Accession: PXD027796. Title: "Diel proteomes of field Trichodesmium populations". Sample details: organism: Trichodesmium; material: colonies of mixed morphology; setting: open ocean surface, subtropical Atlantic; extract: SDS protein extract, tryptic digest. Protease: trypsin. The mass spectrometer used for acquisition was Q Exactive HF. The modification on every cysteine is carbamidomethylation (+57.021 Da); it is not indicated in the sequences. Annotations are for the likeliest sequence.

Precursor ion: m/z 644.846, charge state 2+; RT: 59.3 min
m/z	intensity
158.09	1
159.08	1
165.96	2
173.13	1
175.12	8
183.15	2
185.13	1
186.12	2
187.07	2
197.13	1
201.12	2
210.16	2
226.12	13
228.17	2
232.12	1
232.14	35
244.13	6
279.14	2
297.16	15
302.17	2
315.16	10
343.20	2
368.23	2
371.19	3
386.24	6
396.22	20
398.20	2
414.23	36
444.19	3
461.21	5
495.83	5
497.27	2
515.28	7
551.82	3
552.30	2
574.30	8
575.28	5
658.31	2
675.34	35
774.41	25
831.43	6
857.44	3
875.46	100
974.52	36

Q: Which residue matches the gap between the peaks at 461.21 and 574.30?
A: Delta = 113.09; match: leucine or isoleucine (L/I) (residue mass 113.08).

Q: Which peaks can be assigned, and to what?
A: 175.12 [y1 +R]; 232.14 [y2 +G]; 461.21 [y4 +ND]; 574.30 [y5 +L]; 675.34 [y6 +T]; 774.41 [y7 +V]; 875.46 [y8 +T]; 974.52 [y9 +V]; 551.82 [y10^2+ +K]; 187.07 [b2 +AD]; 315.16 [b3 +K]; 414.23 [b4 +V]; 515.28 [b5 +T]; 158.09 [y1-NH3]; 444.19 [y4-NH3]; 658.31 [y6-NH3]; 857.44 [y8-H2O]; 297.16 [b3-H2O]; 396.22 [b4-H2O]; 497.27 [b5-H2O]; 159.08 [a2]; 386.24 [a4]; 173.13 [internal-VT-CO]; 201.12 [internal-VT]; 228.17 [internal-KV]; 244.13 [internal-DK]; 302.17 [internal-TVT]; 343.20 [internal-DKV]

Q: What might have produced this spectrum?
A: ADKVTVTLNDGR (99%)

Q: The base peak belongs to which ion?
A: That's y8 at m/z 875.46, in other words the last 8 residues (TVTLNDGR), charge 1+.

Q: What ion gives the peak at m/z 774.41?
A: The peak at m/z 774.41 is y7: the last 7 residues (VTLNDGR), charge 1+.

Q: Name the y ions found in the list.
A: y1, y2, y4, y5, y6, y7, y8, y9 and y10.